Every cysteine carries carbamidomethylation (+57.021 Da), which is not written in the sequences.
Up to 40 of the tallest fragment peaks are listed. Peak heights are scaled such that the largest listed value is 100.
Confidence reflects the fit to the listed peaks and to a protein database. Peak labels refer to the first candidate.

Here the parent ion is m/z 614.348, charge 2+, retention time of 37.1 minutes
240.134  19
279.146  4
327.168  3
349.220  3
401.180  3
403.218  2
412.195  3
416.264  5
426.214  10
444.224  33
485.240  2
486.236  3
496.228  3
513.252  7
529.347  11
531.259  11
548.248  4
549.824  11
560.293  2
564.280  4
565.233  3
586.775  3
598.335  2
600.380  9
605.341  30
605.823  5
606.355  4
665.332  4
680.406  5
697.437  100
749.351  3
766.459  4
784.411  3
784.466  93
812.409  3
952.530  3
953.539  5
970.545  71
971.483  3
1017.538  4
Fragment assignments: 416.264 [y3 +QIR], 529.347 [y4 +L], 600.380 [y5 +A], 697.437 [y6 +P], 349.220 [y6^2], 784.466 [y7 +S], 970.545 [y8 +W], 549.824 [y9^2 +K], 444.224 [b3 +EKW], 531.259 [b4 +S], 680.406 [y6-NH3], 766.459 [y7-H2O], 952.530 [y8-H2O], 953.539 [y8-NH3], 240.134 [b2-H2O], 426.214 [b3-H2O], 513.252 [b4-H2O], 605.341 [parent-H2O^2], 605.823 [parent-NH3^2]
Putative peptide: EKWSPALQIR
Match confidence: confident
Mods: none; Formula: C56H90N16O15; Share of listed intensity explained: 87%; Backbone bonds with an ion: 7 of 9; Neutral mass: 1226.681 Da; Residues whose order the peaks leave open: Q8-R10

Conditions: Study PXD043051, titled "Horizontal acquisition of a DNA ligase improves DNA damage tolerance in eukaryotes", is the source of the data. The sample derives from Adineta vaga. Experimental condition: material: whole animal soluble protein extract. Digestion enzyme: trypsin. The measurements were made on timsTOF Pro.